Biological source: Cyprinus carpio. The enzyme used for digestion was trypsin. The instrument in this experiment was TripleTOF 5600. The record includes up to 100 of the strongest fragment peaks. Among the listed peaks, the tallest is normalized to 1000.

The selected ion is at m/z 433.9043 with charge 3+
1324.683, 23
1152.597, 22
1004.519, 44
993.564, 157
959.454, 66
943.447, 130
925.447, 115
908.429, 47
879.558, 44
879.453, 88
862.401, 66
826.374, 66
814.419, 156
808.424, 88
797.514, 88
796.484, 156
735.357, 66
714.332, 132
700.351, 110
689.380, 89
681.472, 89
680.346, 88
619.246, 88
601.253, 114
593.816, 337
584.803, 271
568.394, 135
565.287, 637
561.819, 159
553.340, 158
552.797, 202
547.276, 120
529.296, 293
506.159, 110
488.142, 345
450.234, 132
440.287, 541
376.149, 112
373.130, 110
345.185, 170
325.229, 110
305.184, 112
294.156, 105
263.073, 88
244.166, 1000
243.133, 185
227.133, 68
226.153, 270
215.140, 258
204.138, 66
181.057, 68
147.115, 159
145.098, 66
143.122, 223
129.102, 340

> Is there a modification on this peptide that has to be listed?
Yes. On the peptide: oxidation on M4.

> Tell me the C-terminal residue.
It is lysine (K).

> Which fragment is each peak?
129.102 (y1-H2O+); 147.115 (y1+); 215.140 (a2+); 243.133 (b2+); 244.166 (y2+); 325.229 (y3-H2O+); 440.287 (y4+); 506.159 (int ENM(ox)D); 529.296 (y9++); 561.819 (y10-CH4SO++); 568.394 (y5+); 584.803 (y10-H2O++); 593.816 (y10++); 619.246 (b5+); 681.472 (y6+); 714.332 (b6-H2O+); 796.484 (y7+)

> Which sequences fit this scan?
IENM(ox)DLKPVPK
Confidence: 99%

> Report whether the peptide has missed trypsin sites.
None.

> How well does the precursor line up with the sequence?
Theory gives m/z 433.9041; the error is then +0.5 ppm.